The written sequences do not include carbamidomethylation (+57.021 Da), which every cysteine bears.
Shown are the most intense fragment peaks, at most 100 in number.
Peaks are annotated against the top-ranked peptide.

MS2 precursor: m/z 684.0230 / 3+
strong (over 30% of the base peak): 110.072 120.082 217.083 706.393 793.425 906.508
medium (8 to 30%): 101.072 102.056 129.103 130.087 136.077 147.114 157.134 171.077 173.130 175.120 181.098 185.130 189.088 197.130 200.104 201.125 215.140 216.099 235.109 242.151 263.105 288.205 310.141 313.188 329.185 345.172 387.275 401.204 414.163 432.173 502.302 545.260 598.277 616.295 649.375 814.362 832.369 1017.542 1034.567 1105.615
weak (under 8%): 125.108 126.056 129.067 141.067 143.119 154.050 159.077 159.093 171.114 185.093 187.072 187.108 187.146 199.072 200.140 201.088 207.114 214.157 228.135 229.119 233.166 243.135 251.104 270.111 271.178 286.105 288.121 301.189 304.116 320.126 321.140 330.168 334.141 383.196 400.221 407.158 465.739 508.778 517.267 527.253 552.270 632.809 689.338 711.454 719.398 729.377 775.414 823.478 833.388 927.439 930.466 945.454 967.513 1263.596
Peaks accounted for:
ion	m/z
y1+	175.120
y2+	288.205
y3+	387.275
y4+	502.302
y5+	649.375
y6+	706.393
y7+	793.425
y8+	906.508
y9+	1034.567
y10+	1105.615
b2+	217.083
b3+	304.116
b4+	432.173
b5+	545.260
b6+	616.295
b8+	832.369
b9+	945.454
y2-NH3+	271.178
y7-H2O+	775.414
y9-NH3+	1017.542
y9-H2O++	508.778
b2-H2O+	199.072
b3-H2O+	286.105
b4-H2O+	414.163
b5-H2O+	527.253
b8-H2O+	814.362
b9-H2O+	927.439
a2+	189.088
a5+	517.267
internal AS-H2O	141.067
internal IA-CO	157.134
internal AS	159.077
internal LS-CO	173.130
internal IA	185.130
internal AQ	200.104
internal LS	201.125
internal QI-CO	214.157
internal EI-CO	215.140
internal SQ	216.099
internal FD-CO	235.109
internal QI	242.151
internal EI	243.135
internal FD	263.105
internal ASE-H2O	270.111
internal ASE	288.121
internal QIA	313.188
internal GFD	320.126
internal SQI	329.185
internal SEI	330.168
internal SQIA	400.221
internal IASE	401.204
internal SGFD	407.158
imm Q	101.072
imm E	102.056
imm F	120.082
Plausible peptides:
- SESQIASEIAQLSGFDVIR (99%)
Elemental formula: C88H144N24O32 | Share of listed intensity explained: 72% | Residues the ladder does not order: S1-E2, S7-E8

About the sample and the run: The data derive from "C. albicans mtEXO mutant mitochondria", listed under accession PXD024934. Derived from Candida albicans. Digestion enzyme: trypsin. Run on LTQ Orbitrap Elite, fragmented with HCD.